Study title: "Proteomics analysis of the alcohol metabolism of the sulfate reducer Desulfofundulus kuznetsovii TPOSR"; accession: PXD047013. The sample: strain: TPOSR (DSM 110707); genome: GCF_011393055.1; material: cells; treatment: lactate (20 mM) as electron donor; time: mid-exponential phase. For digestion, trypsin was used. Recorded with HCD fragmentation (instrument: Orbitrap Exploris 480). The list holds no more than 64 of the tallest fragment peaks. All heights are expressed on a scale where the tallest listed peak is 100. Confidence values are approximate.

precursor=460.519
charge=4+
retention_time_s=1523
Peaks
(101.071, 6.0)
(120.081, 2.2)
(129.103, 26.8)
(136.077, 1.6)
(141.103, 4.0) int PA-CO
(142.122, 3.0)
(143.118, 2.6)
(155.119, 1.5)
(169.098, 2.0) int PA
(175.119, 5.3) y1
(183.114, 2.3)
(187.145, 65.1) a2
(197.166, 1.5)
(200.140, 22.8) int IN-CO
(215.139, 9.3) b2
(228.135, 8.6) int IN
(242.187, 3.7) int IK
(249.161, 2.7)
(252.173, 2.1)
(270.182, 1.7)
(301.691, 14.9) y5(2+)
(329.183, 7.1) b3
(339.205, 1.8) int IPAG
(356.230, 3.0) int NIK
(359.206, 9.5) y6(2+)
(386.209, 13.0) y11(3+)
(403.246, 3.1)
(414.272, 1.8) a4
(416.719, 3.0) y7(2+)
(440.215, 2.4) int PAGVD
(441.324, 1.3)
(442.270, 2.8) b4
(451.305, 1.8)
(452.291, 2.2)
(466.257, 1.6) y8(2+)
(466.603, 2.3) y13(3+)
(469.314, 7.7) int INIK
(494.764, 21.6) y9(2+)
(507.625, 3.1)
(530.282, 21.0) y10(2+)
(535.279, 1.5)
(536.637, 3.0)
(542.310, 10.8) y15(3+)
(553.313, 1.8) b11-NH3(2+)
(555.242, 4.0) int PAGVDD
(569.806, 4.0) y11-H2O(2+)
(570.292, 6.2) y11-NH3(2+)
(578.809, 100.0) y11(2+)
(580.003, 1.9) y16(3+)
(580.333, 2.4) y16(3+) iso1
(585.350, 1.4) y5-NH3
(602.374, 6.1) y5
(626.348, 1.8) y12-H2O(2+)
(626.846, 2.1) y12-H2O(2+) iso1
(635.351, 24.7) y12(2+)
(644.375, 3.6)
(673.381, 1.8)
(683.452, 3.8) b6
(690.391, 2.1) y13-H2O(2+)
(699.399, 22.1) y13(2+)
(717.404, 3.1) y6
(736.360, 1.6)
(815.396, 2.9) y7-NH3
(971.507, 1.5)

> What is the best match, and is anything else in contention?
TINIKIPAGVDDGTRLR
Estimated confidence: almost certain, 99%
Alternative assignments: none in contention

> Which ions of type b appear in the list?
b2, b3, b4 and b6.

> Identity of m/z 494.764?
The identity of the m/z 494.764 peak is y9(2+): the last 9 residues (GVDDGTRLR), charge 2+.

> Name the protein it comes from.
Chaperone protein DnaJ (dnaJ, A0A1M6AB14, Desulfofundulus thermosubterraneus), residues 220 to 236.

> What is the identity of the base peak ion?
m/z 578.809 is y11(2+): the last 11 residues (PAGVDDGTRLR), charge 2+.